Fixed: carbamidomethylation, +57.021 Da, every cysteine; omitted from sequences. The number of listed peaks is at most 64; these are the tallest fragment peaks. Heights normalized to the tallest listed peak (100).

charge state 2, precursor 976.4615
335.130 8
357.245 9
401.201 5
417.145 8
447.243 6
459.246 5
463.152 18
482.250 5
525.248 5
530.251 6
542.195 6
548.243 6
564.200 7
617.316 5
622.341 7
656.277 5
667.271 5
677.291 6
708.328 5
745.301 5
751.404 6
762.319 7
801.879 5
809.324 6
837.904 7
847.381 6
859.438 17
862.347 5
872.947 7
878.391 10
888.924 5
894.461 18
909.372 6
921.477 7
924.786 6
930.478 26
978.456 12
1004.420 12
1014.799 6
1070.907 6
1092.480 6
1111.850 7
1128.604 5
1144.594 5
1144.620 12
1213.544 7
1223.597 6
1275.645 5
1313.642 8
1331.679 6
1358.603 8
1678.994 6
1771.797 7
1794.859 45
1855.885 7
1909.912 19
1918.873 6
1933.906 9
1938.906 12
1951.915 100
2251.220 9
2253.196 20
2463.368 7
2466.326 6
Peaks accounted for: y3+ = 357.245, b5+ = 548.243, b6+ = 677.291, y7+ = 859.438, b8+ = 909.372, y8+ = 930.478, b9-H2O+ = 1004.420, y10+ = 1144.594, y11+ = 1275.645, prec+ = 1951.915
Sequence: FLDGN(deam)EMTLADCNLLPK
ID confidence: very likely, 85%
Chemical formula: C84H134N20O29S2 | Error: +0.9 ppm | Explained intensity: 30% | Bonds covered: 7 of 16 | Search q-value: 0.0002 | Taxon: Homo sapiens | Order taken from the database: F1-N5, D11-L14, L15-K17

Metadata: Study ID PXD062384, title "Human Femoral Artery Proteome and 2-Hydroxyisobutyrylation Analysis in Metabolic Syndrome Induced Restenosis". Organism of origin: Homo sapiens. The enzyme used for digestion was trypsin. MS/MS acquired on timsTOF Pro. Fragment peaks have been charge-reduced to 1+ wherever their charge could be determined.